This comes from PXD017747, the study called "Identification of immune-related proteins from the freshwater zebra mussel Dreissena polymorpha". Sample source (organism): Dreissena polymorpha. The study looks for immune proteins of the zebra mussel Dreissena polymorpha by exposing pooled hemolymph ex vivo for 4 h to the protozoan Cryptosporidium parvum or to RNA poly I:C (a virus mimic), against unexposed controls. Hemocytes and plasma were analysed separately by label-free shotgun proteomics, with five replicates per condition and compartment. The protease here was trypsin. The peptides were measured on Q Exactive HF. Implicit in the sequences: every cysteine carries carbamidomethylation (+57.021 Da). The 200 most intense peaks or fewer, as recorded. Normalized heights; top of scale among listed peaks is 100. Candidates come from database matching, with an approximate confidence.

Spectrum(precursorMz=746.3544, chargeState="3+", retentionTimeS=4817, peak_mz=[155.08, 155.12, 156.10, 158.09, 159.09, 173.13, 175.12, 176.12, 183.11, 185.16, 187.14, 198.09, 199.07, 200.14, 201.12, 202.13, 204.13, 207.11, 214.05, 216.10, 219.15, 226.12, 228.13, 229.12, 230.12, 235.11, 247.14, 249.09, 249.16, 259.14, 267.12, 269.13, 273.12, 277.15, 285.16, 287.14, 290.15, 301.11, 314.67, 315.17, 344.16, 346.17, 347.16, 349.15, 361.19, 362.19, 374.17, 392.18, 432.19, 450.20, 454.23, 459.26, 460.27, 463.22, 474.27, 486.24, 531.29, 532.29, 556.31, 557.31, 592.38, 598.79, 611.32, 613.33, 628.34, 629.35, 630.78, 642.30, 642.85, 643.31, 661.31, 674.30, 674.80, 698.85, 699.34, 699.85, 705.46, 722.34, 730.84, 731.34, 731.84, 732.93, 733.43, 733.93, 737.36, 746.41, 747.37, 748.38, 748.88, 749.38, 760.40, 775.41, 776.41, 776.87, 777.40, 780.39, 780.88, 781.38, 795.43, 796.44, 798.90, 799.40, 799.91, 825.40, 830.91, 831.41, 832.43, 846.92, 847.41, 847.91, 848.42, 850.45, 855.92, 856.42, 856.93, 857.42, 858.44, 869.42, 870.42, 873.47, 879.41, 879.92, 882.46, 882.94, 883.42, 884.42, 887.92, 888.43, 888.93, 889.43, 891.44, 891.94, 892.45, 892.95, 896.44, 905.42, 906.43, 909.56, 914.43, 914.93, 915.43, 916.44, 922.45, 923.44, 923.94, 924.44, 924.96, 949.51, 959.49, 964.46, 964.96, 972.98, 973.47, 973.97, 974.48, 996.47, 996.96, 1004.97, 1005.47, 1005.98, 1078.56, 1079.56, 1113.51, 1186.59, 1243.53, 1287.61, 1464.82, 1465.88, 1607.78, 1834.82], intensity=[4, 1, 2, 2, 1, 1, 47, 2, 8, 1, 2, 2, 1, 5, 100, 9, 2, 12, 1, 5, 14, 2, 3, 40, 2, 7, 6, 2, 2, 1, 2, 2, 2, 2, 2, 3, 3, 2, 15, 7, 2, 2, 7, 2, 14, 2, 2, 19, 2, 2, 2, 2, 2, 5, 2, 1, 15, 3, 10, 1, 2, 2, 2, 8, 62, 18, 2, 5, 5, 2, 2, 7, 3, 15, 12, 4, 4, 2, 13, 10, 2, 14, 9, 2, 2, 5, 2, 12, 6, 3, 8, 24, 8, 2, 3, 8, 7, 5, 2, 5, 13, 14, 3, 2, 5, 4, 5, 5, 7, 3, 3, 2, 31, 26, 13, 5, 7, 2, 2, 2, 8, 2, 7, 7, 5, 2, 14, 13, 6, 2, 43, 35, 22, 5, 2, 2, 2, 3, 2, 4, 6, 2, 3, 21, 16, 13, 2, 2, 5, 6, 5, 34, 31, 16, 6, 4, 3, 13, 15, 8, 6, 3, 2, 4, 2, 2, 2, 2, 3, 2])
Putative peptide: no reliable match